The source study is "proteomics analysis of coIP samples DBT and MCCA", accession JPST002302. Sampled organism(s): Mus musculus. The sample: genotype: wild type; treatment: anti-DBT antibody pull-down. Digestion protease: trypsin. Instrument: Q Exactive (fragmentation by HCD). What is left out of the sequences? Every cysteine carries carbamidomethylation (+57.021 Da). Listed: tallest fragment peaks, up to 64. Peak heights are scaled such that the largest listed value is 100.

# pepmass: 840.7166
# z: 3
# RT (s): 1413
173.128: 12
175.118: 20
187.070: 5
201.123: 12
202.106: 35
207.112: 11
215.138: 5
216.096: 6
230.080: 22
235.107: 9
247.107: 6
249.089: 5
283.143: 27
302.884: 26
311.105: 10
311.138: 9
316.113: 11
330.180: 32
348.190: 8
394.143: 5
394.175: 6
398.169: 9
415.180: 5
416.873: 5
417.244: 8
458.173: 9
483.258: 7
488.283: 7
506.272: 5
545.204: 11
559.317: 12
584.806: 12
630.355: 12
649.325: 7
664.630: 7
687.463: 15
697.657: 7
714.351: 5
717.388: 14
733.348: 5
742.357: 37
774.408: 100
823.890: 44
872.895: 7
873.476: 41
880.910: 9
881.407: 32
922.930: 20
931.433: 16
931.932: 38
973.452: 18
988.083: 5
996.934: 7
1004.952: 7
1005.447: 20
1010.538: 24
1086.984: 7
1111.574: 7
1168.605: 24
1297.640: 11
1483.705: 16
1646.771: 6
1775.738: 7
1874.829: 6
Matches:
* ISFYM[Oxidation]TN[Deamidated]YGEEGTHVGSAAALER - 70%
* ISFYM[Oxidation]TNYGEEGTHVGSAAALER isolated at M+1 - 20%
The extra dalton could be deamidation or an isotope peak.
Source protein: 2-oxoisovalerate dehydrogenase subunit alpha, mitochondrial (Bckdha, P50136)
Protein positions: 125-147
Protein's organism: Mus musculus
Precursor neutral mass: 2519.128 Da
Fragment ions, taking the likeliest candidate: a2 at 173.128, y1 at 175.118, internal-GE at 187.070, b2 at 201.123, internal-SF-28 at 207.112, internal-GSA at 216.096, internal-SF at 235.107, internal-M[Oxidation]T at 249.089, internal-FY-28 at 283.143, internal-YM[Oxidation] at 311.105, internal-FY at 311.138, internal-GEE at 316.113, b3-18 at 330.180, b3 at 348.190, internal-SFY at 398.169, y3 at 417.244, internal-FYM[Oxidation] at 458.173, y4 at 488.283, internal-SFYM[Oxidation] at 545.204, y5 at 559.317, y12^2 at 584.806, y6 at 630.355, y13^2 at 649.325, y7 at 717.388, y15-18^2 at 733.348, y15^2 at 742.357, y8 at 774.408, y16^2 at 823.890, y17-17^2 at 872.895, y9 at 873.476, y17^2 at 881.407, y18-18^2 at 922.930, y18^2 at 931.932, y19-17^2 at 996.934, y19^2 at 1005.447, y10 at 1010.538, y20^2 at 1086.984, y11 at 1111.574, y12 at 1168.605, y13 at 1297.640, y15 at 1483.705, y16 at 1646.771